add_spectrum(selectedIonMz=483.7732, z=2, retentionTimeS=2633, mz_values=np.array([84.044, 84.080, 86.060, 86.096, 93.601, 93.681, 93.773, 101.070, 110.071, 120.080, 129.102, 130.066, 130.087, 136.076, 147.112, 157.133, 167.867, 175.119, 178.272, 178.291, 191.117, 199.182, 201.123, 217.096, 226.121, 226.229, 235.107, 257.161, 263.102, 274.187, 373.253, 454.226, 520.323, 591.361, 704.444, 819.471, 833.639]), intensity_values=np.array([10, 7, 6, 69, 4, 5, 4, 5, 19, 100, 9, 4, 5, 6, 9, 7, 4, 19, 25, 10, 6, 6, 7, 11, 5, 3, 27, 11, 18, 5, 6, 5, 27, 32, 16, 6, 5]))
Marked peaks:
immonium L/I: 86.096
immonium F: 120.080
y1: 175.119
a2: 235.107
y2-NH3: 257.161
b2: 263.102
y2: 274.187
y3: 373.253
y4: 520.323
y5: 591.361
y6: 704.444
y7: 819.471
Proposed sequence: FDLAFVVR (almost certain)
PTMs: none
Share of listed intensity explained: 64%
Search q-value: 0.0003
Source protein: Procollagen-lysine,2-oxoglutarate 5-dioxygenase 1 (PLOD1, Q02809)
Protein positions: 637-644
Protein's organism: Homo sapiens
Cleavage: one end was not made by the enzyme

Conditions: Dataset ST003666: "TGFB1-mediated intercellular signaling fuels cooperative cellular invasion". Taxon: Homo sapiens. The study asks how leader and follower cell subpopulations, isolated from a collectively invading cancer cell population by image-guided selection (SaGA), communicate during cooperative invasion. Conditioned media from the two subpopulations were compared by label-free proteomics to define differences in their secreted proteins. Sample conditions: material: conditioned medium; strain: follower subpopulation. Digestion of the proteins employed trypsin. MS2 spectra: HCD, acquired on Thermo Orbitrap Fusion Lumos Tribrid.